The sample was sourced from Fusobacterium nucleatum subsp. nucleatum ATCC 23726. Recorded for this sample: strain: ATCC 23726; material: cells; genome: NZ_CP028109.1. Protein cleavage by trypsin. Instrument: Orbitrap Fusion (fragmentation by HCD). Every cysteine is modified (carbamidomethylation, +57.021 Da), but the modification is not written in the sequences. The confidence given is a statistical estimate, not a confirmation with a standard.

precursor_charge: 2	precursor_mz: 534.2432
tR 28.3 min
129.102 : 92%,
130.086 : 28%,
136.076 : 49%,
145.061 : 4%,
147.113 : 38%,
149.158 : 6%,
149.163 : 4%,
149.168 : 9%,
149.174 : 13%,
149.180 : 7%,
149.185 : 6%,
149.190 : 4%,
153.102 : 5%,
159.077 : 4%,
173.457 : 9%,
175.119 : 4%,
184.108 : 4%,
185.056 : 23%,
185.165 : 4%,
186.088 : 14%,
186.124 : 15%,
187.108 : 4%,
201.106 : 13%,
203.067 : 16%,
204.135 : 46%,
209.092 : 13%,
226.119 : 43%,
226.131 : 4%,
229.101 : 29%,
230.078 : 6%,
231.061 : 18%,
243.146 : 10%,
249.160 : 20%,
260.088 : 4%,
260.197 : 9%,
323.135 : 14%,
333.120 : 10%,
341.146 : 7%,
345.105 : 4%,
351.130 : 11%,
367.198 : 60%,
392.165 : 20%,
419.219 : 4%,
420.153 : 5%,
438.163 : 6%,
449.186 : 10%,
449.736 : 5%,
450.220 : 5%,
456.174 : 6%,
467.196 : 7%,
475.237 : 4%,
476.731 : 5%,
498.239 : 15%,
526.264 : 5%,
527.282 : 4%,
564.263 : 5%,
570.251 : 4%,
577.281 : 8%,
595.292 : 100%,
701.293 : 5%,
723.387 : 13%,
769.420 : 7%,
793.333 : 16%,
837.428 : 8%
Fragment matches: 147.113 -> y1 +K | 204.135 -> y2 +G | 367.198 -> y3 +Y | 498.239 -> y4 +M | 595.292 -> y5 +P | 723.387 -> y6 +K | 837.428 -> y7 +N | 419.219 -> y7²⁺ | 476.731 -> y8²⁺ +D | 231.061 -> b2 +DD | 345.105 -> b3 +N | 570.251 -> b5 +KP | 701.293 -> b6 +M | 129.102 -> y1-H2O | 130.086 -> y1-NH3 | 186.124 -> y2-H2O | 187.108 -> y2-NH3 | 456.174 -> b4-NH3 | 203.067 -> a2 | 201.106 -> int(PM-CO) | 229.101 -> int(PM) | 230.078 -> int(DN) | 243.146 -> int(NK) | 392.165 -> int(PMY) | 449.186 -> int(PMYG) | 136.076 -> immonium Y
Candidates: {"DDNKPMYGK": "confident"}
Modified residues: none | Explained intensity: 65% | Bonds covered: 8 of 8 | Species: Fusobacterium nucleatum | Measured neutral mass: 1066.472 Da